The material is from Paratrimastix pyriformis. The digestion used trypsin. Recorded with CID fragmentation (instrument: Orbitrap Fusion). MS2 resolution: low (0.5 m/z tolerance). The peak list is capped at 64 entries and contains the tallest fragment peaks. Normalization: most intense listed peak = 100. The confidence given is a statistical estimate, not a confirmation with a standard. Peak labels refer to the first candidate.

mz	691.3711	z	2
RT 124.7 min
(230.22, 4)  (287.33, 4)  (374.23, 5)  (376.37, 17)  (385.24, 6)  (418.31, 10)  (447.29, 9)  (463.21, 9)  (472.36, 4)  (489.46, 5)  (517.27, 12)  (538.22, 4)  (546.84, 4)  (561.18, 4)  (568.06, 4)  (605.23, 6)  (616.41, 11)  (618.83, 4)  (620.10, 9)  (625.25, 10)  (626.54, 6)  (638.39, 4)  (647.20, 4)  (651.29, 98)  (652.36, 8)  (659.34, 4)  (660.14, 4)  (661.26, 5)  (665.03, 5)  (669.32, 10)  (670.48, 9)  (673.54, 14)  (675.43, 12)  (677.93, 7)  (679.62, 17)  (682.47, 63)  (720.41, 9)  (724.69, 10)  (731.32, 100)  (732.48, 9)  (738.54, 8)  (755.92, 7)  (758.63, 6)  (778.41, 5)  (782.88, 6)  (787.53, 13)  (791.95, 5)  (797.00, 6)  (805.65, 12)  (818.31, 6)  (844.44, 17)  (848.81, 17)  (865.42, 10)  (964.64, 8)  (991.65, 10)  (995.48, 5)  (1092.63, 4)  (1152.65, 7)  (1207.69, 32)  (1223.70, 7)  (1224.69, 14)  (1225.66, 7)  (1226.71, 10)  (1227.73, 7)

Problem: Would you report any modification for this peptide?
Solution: Affirmative: a TMT 6/10/11-plex tag on the N-terminus.

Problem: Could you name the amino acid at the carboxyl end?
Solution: Arginine, i.e. R.

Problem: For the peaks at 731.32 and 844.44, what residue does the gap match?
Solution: Subtraction gives 113.12, which matches the residue mass of leucine or isoleucine (L/I) (113.08).

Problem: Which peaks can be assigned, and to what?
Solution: 538.22 = y4 | 651.29 = y5 +L | 865.42 = y7 +VD | 964.64 = y8 +V | 287.33 = b1 +(+229.16)-G | 418.31 = b2 +M | 517.27 = b3 +V | 616.41 = b4 +V | 731.32 = b5 +D | 844.44 = b6 +L | 991.65 = b7 +F | 1092.63 = b8 +T | 1207.69 = b9 +D | 374.23 = y3-NH3 | 489.46 = a3 | 682.47 = precursor-H2O 2+ | 652.36 = y5 13C | 732.48 = b5 13C

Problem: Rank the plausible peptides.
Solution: (+229.16)-GMVVDLFTDR
Confidence: 99%

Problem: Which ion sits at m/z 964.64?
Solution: That's y8 at m/z 964.64, in other words the last 8 residues (VVDLFTDR), charge 1+.

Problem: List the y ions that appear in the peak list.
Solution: y4, y5, y7 and y8.